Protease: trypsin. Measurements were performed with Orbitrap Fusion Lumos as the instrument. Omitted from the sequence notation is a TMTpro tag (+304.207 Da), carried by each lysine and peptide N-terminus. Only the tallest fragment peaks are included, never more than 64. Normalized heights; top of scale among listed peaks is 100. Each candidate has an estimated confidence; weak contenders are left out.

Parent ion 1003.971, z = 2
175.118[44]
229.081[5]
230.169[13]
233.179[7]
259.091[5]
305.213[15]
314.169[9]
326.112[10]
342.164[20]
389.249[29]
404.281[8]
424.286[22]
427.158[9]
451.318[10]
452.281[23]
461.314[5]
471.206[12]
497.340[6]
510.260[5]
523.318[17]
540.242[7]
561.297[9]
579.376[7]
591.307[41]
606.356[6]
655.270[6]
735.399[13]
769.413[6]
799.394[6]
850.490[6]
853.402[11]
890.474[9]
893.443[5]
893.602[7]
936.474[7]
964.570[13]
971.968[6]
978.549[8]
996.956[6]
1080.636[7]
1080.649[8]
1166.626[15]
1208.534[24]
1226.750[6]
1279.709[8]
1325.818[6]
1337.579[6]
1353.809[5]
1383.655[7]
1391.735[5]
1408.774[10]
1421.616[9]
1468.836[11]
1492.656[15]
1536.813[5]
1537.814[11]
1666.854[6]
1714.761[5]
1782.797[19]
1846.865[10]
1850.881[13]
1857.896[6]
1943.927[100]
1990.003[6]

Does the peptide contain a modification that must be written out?
Yes, report oxidation on M3.

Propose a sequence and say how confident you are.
{"FAM(+15.99)EPEEFDSDTLR": "99%"}

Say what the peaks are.
mz,ion
175.118,y1
305.213,whole tag
389.249,y3
424.286,a1
452.281,b1
523.318,b2
591.307,y5
606.356,b3-CH4SO
735.399,b4-CH4SO
799.394,b4
853.402,y7
971.968,parent-CH4SO++
1208.534,y10
1337.579,y11

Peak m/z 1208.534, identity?
The annotation at m/z 1208.534 is y10, which stands for the last 10 residues (PEEFDSDTLR), charge 1+.

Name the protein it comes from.
Protein disulfide-isomerase A4 (Pdia4, P08003), residues 479 to 492.

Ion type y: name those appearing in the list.
y1, y3, y5, y7, y10 and y11.